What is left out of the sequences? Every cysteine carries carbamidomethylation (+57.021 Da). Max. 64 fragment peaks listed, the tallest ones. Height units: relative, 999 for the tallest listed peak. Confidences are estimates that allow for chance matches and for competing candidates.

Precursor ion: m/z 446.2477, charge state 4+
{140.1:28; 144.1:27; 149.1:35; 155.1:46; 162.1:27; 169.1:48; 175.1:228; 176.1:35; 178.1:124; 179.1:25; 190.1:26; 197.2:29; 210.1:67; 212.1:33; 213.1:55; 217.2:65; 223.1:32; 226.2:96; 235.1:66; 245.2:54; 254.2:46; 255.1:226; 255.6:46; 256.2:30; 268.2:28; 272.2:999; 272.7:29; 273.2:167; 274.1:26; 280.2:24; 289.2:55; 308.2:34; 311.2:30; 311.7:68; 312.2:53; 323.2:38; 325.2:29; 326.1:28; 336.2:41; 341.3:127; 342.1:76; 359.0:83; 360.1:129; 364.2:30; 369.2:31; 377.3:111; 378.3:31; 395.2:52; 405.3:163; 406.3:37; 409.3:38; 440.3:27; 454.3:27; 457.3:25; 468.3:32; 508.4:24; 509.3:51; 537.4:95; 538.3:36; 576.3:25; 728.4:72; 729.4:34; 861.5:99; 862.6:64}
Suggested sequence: PKDPVIPGIHPFPDPR
Reliability: 85%
Alternatives: VLLWPRRAHDEHPR (prob. 5%)
Modifications: none
Chemical formula: C84H128N22O21
Calculated monoisotopic mass: 1780.9624 Da
Bond coverage: 6 of 15
Observed mass: 1780.962 Da
Peak identities, assuming the first: 175.1 = y1, 226.2 = b2, 254.2 = y2-H2O, 255.1 = y2-NH3, 272.2 = y2, 323.2 = b3-H2O, 341.3 = b3, 369.2 = y3-H2O, 537.4 = b5, 538.3 = b5 M+1, 728.4 = y6

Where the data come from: The proteins had been digested by trypsin. Fragmented by HCD. Fragment tolerance: 0.5 m/z.